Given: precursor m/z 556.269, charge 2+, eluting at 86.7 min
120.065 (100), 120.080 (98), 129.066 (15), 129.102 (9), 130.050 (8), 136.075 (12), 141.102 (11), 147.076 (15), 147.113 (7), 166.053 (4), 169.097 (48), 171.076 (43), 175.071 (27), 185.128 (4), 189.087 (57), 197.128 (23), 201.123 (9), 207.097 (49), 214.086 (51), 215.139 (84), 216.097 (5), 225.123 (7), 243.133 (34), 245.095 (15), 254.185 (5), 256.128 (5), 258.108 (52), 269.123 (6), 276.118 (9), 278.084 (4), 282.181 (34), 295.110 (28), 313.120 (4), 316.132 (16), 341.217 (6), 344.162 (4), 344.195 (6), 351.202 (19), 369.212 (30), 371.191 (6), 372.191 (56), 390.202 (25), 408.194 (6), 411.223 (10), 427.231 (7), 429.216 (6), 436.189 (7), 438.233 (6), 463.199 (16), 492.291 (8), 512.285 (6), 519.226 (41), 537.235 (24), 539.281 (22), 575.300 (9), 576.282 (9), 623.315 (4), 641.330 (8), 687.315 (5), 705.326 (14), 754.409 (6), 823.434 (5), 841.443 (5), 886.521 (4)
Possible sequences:
- EIFM(+15.99)PALSST (high, 99%)
Calculated monoisotopic mass: 1110.5267 Da; Intensity explained: 70%; Bonds covered: 6 of 9; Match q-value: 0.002; Neutral mass: 1110.523 Da; Termini: one end was not made by the enzyme; Order not shown by the fragments: E1-I2, P5-A6, L7-S8
Identified fragments: y1 at 120.065 | immonium F at 120.080 | int PA-28 at 141.102 | int SS-28 at 147.076 | int PA at 169.097 | int SS at 175.071 | int AL at 185.128 | y2-18 at 189.087 | int LS at 201.123 | y2 at 207.097 | a2 at 215.139 | b2-18 at 225.123 | b2 at 243.133 | int M(+15.99)P at 245.095 | y3-18 at 276.118 | int PAL at 282.181 | int FM(+15.99) at 295.110 | int M(+15.99)PA at 316.132 | int PALS at 369.212 | b3-18 at 372.191 | b3 at 390.202 | int IFM(+15.99) at 408.194 | int M(+15.99)PAL at 429.216 | int FM(+15.99)PA at 463.199 | b4-18 at 519.226 | b4 at 537.235 | y6 at 575.300 | b6-64 at 641.330 | b6-18 at 687.315 | b6 at 705.326 | b7-64 at 754.409 | b8-64 at 841.443

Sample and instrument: Species of origin: Marchantia polymorpha. Protease for the digest: trypsin. The measurements used Orbitrap Exploris 480 as the mass spectrometer and HCD for fragmentation.